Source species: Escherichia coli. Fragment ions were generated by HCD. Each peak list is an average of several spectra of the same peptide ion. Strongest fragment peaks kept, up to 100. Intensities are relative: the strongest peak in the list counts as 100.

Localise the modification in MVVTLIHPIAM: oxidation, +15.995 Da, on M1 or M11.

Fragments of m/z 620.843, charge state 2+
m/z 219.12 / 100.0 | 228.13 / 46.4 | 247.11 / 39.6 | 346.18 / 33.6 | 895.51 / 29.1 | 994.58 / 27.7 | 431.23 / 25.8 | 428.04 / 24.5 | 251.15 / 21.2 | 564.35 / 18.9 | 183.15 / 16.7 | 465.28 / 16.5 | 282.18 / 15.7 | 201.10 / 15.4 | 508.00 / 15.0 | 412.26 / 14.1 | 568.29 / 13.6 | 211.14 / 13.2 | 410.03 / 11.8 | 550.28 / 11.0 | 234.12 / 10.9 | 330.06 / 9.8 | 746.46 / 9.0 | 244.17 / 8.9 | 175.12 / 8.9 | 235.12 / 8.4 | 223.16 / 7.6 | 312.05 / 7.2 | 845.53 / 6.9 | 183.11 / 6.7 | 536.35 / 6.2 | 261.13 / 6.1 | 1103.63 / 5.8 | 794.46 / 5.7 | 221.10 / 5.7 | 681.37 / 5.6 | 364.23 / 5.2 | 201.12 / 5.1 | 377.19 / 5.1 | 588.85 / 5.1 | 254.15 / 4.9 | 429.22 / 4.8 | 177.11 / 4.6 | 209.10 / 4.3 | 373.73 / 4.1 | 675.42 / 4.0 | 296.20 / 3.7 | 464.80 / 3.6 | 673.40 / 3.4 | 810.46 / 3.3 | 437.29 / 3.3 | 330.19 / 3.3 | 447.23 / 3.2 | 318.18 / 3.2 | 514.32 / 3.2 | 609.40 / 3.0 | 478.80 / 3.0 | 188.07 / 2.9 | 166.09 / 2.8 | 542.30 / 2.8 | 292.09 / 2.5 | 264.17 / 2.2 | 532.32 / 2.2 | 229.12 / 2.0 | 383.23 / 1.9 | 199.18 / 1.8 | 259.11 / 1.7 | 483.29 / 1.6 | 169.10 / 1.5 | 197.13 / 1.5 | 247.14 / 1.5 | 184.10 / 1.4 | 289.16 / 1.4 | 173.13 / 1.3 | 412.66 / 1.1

The modification lies on M1, hence M[Oxidation]VVTLIHPIAM. Agreement with b(2) at 247.11, b(3) at 346.18 and y(8) at 895.51 is found for M1 but not for M11.

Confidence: high, 99%
Assignments: {"internal VT-CO": 173.13, "b(2)-CH4SO": 183.11, "internal PI-CO": 183.15, "internal VT": 201.12, "internal PI": 211.14, "a(2)": 219.12, "y(2)": 221.10, "internal IH-CO": 223.16, "internal HP": 235.12, "b(2)": 247.11, "internal IH": 251.15, "b(3)-CH4SO": 282.18, "a(3)": 318.18, "b(3)": 346.18, "internal LIH": 364.23, "b(4)-CH4SO": 383.23, "b(4)-H2O": 429.22, "y(4)": 431.23, "b(4)": 447.23, "internal TLIH": 465.28, "b(5)-H2O": 542.30, "y(5)": 568.29, "parent-CH4SO++": 588.85, "b(6)-CH4SO": 609.40, "b(6)": 673.40, "y(6)": 681.37, "b(7)-CH4SO": 746.46, "y(7)": 794.46, "b(7)": 810.46, "y(8)": 895.51, "y(9)": 994.58}